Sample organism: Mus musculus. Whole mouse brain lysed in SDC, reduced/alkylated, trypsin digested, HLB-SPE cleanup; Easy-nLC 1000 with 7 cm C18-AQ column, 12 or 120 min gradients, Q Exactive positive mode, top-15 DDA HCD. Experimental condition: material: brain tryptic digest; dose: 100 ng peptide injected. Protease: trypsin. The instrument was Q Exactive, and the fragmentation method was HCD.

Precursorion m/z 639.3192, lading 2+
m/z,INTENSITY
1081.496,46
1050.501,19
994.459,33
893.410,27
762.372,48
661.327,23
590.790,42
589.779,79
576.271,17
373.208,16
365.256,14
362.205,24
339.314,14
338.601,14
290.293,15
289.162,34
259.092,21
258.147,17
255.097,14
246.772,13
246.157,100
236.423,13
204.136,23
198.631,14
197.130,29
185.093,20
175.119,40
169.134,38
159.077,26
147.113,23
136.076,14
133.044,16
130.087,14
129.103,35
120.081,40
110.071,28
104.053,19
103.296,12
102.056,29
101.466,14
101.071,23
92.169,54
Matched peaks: 175.119 is y1, 246.157 is y2, 661.327 is y7, 762.372 is y8, 893.410 is y9, 994.459 is y10, 1081.496 is y11, 589.779 is y12^2+, 197.130 is b2, 169.134 is a2, 159.077 is int(TG), 185.093 is int(PS), 104.053 is immonium M
Candidate: VPSTMTGSGVDAR - near certain, 99%
Modified residues: none | Calculated mass: 1276.6082 Da | Precursor error: +12.3 ppm | Intensity explained: 46% | Bonds covered: 8 of 12 | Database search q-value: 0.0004 | Species: Mus musculus | Order not shown by the fragments: G7-D11